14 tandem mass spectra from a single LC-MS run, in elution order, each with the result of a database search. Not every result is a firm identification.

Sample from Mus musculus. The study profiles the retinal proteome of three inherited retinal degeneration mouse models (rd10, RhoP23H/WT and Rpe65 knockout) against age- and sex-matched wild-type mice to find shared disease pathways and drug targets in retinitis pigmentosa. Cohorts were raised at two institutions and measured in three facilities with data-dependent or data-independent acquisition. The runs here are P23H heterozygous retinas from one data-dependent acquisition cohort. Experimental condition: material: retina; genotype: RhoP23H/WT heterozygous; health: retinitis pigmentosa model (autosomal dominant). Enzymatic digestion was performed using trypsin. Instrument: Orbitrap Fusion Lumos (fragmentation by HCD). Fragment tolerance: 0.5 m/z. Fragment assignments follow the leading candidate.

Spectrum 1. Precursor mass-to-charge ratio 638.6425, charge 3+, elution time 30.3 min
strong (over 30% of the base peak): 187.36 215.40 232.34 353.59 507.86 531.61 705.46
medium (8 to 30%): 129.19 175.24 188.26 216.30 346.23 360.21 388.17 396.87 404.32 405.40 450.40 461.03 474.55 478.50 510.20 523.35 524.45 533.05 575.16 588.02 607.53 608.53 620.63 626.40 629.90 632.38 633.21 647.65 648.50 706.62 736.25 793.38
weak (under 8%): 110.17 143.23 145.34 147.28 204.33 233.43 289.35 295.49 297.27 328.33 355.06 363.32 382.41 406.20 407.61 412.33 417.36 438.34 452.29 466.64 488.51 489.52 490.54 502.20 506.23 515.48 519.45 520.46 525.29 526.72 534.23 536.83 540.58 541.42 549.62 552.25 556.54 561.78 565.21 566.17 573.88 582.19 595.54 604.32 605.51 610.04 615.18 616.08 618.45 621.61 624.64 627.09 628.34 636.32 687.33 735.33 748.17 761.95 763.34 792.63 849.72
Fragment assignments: 175.24 [y1]; 363.32 [y3]; 450.40 [y4]; 608.53 [y6]; 705.46 [y7]; 353.59 [y7 2+]; 478.50 [b5]; 607.53 [b6]; 461.03 [b9 2+]; 533.05 [b11 2+]; 396.87 [b8 2+ or y8 2+]; 110.17 [immonium H]; 706.62 [y7 iso1]
Candidate: GLVHAEQGQGSGSPTGSSTR at M+1 (confidence 85%); alternatively GLVHAEQ[Deamidated]GQGSGSPTGSSTR (confidence 5%)
Monoisotopic mass: 1911.9035 Da

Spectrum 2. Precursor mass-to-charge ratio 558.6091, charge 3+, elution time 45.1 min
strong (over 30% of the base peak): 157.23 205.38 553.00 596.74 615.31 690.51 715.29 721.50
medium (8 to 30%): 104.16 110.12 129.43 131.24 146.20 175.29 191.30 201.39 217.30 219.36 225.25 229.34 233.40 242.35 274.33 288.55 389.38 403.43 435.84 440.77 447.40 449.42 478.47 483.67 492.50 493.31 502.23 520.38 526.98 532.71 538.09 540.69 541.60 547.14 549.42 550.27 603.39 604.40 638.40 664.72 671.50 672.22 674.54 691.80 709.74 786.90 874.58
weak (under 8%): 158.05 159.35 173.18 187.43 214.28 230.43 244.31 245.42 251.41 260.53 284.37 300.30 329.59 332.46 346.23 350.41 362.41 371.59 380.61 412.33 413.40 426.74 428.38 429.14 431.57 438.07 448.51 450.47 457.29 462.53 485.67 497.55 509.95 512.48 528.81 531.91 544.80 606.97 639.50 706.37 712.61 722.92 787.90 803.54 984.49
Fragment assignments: 175.29 [y1]; 274.33 [y2]; 403.43 [y3]; 603.39 [y5]; 690.51 [y6]; 803.54 [y7]; 547.14 [y9 2+]; 615.31 [y10 2+]; 672.22 [y11 2+]; 721.50 [y12 2+]; 233.40 [b2]; 332.46 [b3]; 157.23 [y1-H2O]; 205.38 [a2]; 553.00 [prec-H2O 3+]; 104.16 [immonium M]; 110.12 [immonium H]
Candidate: TMVLHC[Carbamidomethyl]Q[Deamidated]LSAEEVR (confidence 70%); alternatively TMVLHC[Carbamidomethyl]QLSAEEVR at M+1 (confidence 15%)

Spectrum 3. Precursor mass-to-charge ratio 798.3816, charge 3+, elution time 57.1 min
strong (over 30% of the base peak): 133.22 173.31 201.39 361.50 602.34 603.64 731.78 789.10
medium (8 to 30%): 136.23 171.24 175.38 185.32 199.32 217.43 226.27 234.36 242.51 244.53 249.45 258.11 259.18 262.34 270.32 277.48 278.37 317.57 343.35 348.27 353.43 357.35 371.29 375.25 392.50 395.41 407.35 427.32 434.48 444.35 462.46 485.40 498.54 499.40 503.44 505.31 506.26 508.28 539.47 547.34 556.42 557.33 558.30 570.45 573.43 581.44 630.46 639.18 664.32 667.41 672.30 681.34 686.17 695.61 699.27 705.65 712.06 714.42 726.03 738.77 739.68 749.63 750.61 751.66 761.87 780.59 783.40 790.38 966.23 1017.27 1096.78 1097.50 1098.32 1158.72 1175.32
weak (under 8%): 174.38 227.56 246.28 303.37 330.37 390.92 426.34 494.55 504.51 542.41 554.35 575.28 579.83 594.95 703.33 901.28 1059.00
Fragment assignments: 175.38 [y1]; 303.37 [y2]; 434.48 [y3]; 505.31 [y4]; 602.34 [y5]; 749.63 [y6]; 1017.27 [y18 2+]; 1097.50 [y19 2+]; 201.39 [b2]; 361.50 [b3]; 462.46 [b4]; 575.28 [b5]; 703.33 [b6]; 901.28 [y16-H2O 2+]; 343.35 [b3-H2O]; 444.35 [b4-H2O]; 173.31 [a2]; 731.78 [y6-H2O or y19 3+]; 750.61 [y6 iso1]
Candidate: SIC[Carbamidomethyl]TLQITDTTGSHQ[Deamidated]FPAMQR (confidence 70%); alternatively SIC[Carbamidomethyl]TLQITDTTGSHQFPAMQR at M+1 (confidence 15%)

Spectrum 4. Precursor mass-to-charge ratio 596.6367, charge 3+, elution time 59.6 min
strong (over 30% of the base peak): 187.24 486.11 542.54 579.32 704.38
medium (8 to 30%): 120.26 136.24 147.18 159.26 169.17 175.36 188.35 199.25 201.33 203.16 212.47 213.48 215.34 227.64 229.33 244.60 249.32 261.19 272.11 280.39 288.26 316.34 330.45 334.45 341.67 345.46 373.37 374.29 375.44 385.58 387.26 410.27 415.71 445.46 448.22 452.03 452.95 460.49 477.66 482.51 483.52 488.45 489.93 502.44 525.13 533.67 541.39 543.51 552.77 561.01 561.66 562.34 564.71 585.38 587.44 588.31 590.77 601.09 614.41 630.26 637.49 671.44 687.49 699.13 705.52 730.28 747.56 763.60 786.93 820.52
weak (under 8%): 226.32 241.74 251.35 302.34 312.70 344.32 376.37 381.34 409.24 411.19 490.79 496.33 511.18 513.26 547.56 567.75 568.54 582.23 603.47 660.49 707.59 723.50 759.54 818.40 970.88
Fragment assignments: 175.36 [y1]; 288.26 [y2]; 387.26 [y3]; 502.44 [y4]; 759.54 [y6]; 486.11 [y8 2+]; 542.54 [y9 2+]; 786.93 [y13 2+]; 215.34 [b2]; 541.39 [b5]; 704.38 [b6]; 579.32 [b10 2+]; 187.24 [a2]; 302.34 [a3]; 590.77 [prec-H2O 3+]; 136.24 [immonium Y]; 705.52 [b6 iso1]
Candidate: ITDPNYLPNEQDVLR at M+1 (confidence 85%)
Monoisotopic mass: 1785.8897 Da

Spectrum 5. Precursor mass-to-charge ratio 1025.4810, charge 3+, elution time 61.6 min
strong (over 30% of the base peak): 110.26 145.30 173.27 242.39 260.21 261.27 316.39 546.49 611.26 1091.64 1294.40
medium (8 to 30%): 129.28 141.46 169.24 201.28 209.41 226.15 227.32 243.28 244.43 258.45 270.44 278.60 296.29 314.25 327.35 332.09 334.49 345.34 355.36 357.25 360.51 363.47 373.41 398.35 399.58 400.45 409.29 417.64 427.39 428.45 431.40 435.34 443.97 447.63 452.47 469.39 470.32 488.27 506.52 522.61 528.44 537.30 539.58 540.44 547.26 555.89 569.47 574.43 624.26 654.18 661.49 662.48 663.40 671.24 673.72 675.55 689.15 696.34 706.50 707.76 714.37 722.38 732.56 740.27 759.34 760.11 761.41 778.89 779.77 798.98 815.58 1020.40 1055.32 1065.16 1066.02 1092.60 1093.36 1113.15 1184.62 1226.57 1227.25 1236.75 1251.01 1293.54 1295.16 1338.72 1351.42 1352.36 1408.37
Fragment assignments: 261.27 [y2]; 431.40 [y4]; 546.49 [y5]; 675.55 [y6]; 1091.64 [y10]; 1351.42 [y25 2+]; 173.27 [b2]; 260.21 [b3]; 373.41 [b4]; 488.27 [b5]; 778.89 [b15 2+]; 145.30 [a2]; 345.34 [a4 or b7 2+]; 110.26 [immonium H]; 1092.60 [y10 iso1]
Candidate: TASIDSNQEPYAHAAPESIPATFEDAVNK at M+1 (confidence 75%)

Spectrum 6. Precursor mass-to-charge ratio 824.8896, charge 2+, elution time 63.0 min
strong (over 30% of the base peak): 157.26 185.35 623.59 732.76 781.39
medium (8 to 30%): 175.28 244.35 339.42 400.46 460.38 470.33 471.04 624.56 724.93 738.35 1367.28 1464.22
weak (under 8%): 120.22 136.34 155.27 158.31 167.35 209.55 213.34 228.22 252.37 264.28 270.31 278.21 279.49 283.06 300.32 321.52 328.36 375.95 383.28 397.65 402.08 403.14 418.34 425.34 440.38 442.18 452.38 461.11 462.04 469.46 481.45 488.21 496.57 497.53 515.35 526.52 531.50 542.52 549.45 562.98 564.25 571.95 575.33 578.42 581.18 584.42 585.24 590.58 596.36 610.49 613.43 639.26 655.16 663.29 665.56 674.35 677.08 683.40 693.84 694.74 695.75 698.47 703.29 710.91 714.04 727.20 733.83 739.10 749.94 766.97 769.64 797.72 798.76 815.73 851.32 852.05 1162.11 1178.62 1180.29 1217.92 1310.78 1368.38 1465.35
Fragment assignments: 175.28 [y1]; 460.38 [y4]; 623.59 [y5]; 738.35 [y6]; 1310.78 [y11]; 732.76 [y13 2+]; 185.35 [b2]; 339.42 [b4]; 470.33 [b5]; 264.28 [b3-H2O]; 452.38 [b5-H2O]; 157.26 [a2]; 781.39 [y14 2+ or b8-NH3]; 624.56 [y5 iso1]
Candidate: SPPGMN[Deamidated]NVLDYGLDR (confidence 50%); alternatively SPPGMNN[Deamidated]VLDYGLDR (confidence 40%)

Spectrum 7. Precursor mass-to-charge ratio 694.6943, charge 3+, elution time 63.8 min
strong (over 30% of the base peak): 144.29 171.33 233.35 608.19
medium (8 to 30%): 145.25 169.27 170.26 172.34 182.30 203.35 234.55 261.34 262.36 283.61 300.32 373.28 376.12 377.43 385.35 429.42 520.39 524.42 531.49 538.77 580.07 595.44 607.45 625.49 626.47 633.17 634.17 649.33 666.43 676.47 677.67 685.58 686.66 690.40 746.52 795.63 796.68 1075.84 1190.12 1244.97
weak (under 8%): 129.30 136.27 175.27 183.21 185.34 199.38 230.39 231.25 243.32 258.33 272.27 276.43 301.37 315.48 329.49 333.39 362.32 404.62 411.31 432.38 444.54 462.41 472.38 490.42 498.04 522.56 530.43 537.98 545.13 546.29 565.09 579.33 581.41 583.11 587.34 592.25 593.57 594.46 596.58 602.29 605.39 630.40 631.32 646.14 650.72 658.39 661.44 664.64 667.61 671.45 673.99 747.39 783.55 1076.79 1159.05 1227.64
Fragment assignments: 175.27 [y1]; 385.35 [y3]; 538.77 [y9 2+]; 595.44 [y10 2+]; 608.19 [y15 3+]; 261.34 [b2]; 633.17 [b5]; 666.43 [b11 2+]; 243.32 [b2-H2O]; 233.35 [a2]
Candidate: M[Oxidation]IPC[Carbamidomethyl]DFLIPVQ[Deamidated]TQHPIR (confidence 50%); alternatively M[Oxidation]IPC[Carbamidomethyl]DFLIPVQTQHPIR at M+1 (confidence 30%); alternatively M[Oxidation]IPC[Carbamidomethyl]DFLIPVQTQ[Deamidated]HPIR (confidence 5%)

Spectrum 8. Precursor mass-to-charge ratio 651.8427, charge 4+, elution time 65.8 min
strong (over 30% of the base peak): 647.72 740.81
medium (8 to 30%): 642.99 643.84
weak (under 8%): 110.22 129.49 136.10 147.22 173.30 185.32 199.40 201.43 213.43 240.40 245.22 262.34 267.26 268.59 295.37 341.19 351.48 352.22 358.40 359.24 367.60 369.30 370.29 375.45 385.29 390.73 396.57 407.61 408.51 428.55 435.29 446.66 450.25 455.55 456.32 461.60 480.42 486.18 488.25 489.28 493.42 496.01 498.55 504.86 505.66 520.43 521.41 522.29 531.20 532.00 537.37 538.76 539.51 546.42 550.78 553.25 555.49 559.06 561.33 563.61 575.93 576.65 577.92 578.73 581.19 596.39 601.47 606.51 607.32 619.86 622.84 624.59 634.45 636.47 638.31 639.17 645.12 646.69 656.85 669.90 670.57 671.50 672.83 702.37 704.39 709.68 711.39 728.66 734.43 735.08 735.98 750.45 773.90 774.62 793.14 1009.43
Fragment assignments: 147.22 [y1]; 262.34 [y2]; 702.37 [y6]; 642.99 [y11 2+]; 596.39 [b6]; 110.22 [immonium H]
Candidate: QGVTPLHLASQEGHTDMVTLLLDK at M+1 (confidence 85%)
Monoisotopic mass: 2602.3425 Da

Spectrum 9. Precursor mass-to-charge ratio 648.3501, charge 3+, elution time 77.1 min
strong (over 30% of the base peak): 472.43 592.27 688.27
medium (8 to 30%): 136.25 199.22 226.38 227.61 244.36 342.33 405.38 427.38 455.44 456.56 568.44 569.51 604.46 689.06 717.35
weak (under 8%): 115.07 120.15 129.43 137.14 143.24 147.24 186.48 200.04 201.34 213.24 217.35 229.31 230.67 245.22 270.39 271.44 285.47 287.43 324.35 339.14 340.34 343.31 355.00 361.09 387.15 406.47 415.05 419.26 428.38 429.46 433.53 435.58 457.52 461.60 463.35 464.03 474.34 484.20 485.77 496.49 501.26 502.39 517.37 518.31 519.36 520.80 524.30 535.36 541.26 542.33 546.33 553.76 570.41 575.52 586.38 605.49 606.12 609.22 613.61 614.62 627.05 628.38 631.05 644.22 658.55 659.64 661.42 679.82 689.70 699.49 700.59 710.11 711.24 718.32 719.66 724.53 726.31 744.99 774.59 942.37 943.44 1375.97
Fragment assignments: 147.24 [y1]; 244.36 [y2]; 517.37 [y4]; 604.46 [y5]; 717.35 [y6]; 472.43 [y8 2+]; 688.27 [y12 2+]; 744.99 [y13 2+]; 342.33 [b3]; 455.44 [b4]; 568.44 [b5]; 226.38 [y2-H2O]; 340.34 [y3-NH3]; 586.38 [y5-H2O]; 699.49 [y6-H2O]; 199.22 [a2]; 427.38 [a4]; 136.25 [immonium Y]; 456.56 [b4 iso1]; 605.49 [y5 iso1]
Candidate: IIDLIPDGYPQ[Deamidated]ISC[Carbamidomethyl]LPK (confidence 80%); alternatively IIDLIPDGYPQISC[Carbamidomethyl]LPK at M+1 (confidence 5%)

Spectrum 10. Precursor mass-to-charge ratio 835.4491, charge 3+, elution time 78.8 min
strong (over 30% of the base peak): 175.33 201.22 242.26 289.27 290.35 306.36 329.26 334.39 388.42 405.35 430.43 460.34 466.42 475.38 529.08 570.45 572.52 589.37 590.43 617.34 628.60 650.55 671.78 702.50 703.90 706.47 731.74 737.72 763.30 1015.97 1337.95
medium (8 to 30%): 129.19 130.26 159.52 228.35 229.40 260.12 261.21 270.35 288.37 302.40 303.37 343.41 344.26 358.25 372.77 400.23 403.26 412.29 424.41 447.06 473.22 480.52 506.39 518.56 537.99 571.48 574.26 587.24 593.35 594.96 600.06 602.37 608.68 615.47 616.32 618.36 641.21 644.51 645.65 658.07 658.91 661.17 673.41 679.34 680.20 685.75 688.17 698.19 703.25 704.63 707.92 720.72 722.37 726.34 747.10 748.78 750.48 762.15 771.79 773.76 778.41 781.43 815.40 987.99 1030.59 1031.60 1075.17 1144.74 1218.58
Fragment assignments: 175.33 [y1]; 403.26 [y3]; 460.34 [y4]; 589.37 [y5]; 702.50 [y6]; 1030.59 [y9]; 1144.74 [y21 2+]; 430.43 [b4]; 537.99 [b10 2+]; 737.72 [b14 2+]; 412.29 [b4-H2O]; 303.37 [a3]; 815.40 [y7 or y15 2+]
Candidate: KSDVTETLVTGTQLSQLIEGLDR at M+1 (confidence 80%)

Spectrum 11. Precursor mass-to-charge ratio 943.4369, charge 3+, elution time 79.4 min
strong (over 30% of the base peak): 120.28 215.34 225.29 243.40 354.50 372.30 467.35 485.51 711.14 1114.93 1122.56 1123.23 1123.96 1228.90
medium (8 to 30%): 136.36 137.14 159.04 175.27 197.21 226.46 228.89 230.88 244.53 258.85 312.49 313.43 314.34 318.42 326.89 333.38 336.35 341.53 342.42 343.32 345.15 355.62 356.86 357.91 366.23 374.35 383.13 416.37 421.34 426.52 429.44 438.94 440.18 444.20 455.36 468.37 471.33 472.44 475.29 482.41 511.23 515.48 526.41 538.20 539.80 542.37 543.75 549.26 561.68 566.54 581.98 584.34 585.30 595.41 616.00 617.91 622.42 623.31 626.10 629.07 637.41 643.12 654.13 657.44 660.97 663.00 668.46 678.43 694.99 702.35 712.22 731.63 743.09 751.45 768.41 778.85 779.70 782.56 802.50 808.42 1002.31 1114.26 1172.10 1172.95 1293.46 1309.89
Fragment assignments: 175.27 [y1]; 475.29 [y3]; 622.42 [y4]; 808.42 [y5]; 711.14 [y11 2+]; 1123.23 [y18 2+]; 1172.95 [y19 2+]; 1228.90 [y20 2+]; 372.30 [b3]; 485.51 [b4]; 584.34 [b5]; 225.29 [b2-H2O]; 467.35 [b4-H2O]; 215.34 [a2]; 243.40 [b2 or b4 2+]; 1002.31 [y16 2+ or b18-H2O 2+]; 120.28 [immonium F]; 136.36 [immonium Y]; 159.04 [immonium W]; 468.37 [b4-H2O iso1]
Candidate: ELELVQNAFFTDPNDQ[Deamidated]SAWFYHR (confidence 40%); alternatively ELELVQNAFFTDPN[Deamidated]DQSAWFYHR (confidence 25%); alternatively ELELVQNAFFTDPNDQSAWFYHR at M+1 (confidence 15%); alternatively ELELVQN[Deamidated]AFFTDPNDQSAWFYHR (confidence 10%)

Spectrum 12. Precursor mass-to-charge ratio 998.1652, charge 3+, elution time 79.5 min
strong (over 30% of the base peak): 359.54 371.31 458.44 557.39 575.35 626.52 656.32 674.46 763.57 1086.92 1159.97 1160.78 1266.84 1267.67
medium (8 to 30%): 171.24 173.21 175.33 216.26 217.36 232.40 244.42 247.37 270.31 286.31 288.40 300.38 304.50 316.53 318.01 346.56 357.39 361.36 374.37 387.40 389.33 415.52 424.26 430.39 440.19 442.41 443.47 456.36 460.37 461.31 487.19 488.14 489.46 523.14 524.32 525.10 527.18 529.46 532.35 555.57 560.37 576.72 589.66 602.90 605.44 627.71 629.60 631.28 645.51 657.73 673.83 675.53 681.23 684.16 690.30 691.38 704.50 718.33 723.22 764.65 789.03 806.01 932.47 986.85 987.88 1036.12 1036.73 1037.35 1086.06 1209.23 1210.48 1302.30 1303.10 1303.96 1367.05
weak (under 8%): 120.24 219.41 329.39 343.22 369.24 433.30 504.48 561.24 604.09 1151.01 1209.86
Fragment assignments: 175.33 [y1]; 288.40 [y2]; 359.54 [y3]; 458.44 [y4]; 529.46 [y5]; 626.52 [y6]; 763.57 [y7]; 1367.05 [y13]; 684.16 [y13 2+]; 1036.73 [y19 2+]; 1159.97 [y21 2+]; 1209.23 [y22 2+]; 1266.84 [y23 2+]; 1302.30 [y24 2+]; 217.36 [b2]; 389.33 [b4]; 460.37 [b5]; 575.35 [b6]; 674.46 [b7]; 270.31 [y2-H2O]; 371.31 [b4-H2O]; 557.39 [b6-H2O]; 361.36 [a4]; 1267.67 [b12 or b24 2+]; 120.24 [immonium F]; 627.71 [y6 iso1]; 675.53 [b7 iso1]; 764.65 [y7 iso1]
Candidate: TDTAADVFVVFTDNETFAGQVHPAVALR at M+1 (confidence 65%); alternatively TDTAADVFVVFTDNETFAGQ[Deamidated]VHPAVALR (confidence 15%); alternatively TDTAADVFVVFTDN[Deamidated]ETFAGQVHPAVALR (confidence 5%)

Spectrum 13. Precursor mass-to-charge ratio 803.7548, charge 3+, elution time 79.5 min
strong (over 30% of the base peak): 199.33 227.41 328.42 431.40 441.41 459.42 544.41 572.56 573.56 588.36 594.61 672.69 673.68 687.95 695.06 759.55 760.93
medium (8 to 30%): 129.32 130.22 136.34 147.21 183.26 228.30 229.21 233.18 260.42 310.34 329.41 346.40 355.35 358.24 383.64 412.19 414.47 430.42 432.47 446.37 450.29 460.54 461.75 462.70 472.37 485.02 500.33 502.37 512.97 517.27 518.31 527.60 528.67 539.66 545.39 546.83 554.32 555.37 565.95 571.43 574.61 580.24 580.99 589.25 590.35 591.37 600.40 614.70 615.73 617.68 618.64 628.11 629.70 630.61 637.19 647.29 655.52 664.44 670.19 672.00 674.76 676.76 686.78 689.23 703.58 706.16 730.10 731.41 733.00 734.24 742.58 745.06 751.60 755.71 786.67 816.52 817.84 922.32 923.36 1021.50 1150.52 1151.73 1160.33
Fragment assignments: 147.21 [y1]; 260.42 [y2]; 430.42 [y4]; 544.41 [y5]; 615.73 [y6]; 672.69 [y7]; 759.55 [y8]; 227.41 [b2]; 328.42 [b3]; 459.42 [b4]; 572.56 [b5]; 580.99 [b11 2+]; 630.61 [b12 2+]; 695.06 [b13 2+]; 129.32 [y1-H2O]; 310.34 [b3-H2O]; 441.41 [b4-H2O]; 199.33 [a2]; 136.34 [immonium Y]; 460.54 [b4 iso1]; 545.39 [y5 iso1]; 573.56 [b5 iso1]; 673.68 [y7 iso1]
Candidate: IITMLPSSMN[Deamidated]AVEVYSGANGILK (confidence 45%); alternatively IITMLPSSMNAVEVYSGANGILK at M+1 (confidence 45%)

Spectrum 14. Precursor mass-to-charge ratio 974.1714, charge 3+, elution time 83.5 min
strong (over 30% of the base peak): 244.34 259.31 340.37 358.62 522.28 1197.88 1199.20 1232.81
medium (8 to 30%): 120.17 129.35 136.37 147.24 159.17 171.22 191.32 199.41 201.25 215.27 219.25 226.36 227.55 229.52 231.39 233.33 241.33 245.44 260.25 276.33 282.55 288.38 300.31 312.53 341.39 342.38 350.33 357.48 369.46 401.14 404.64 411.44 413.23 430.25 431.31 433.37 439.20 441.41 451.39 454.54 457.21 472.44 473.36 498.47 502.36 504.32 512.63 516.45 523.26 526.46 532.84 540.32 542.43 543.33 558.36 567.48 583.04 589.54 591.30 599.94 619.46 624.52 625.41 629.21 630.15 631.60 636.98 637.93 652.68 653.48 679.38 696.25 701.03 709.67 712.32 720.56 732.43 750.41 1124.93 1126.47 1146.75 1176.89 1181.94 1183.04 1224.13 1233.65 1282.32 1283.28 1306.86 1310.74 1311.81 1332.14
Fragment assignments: 147.24 [y1]; 244.34 [y2]; 357.48 [y3]; 542.43 [y5]; 1176.89 [y10]; 709.67 [y12 2+]; 1181.94 [y20 2+]; 259.31 [b2]; 558.36 [b5]; 226.36 [y2-H2O]; 241.33 [b2-H2O]; 340.37 [b3-H2O or y3-NH3]; 136.37 [immonium Y]; 159.17 [immonium W]
Candidate: EEVVTIDTWMQGLLKPTC[Carbamidomethyl]LYGQLPK at M+1 (confidence 80%); alternatively EEVVTIDTWMQ[Deamidated]GLLKPTC[Carbamidomethyl]LYGQLPK (confidence 5%)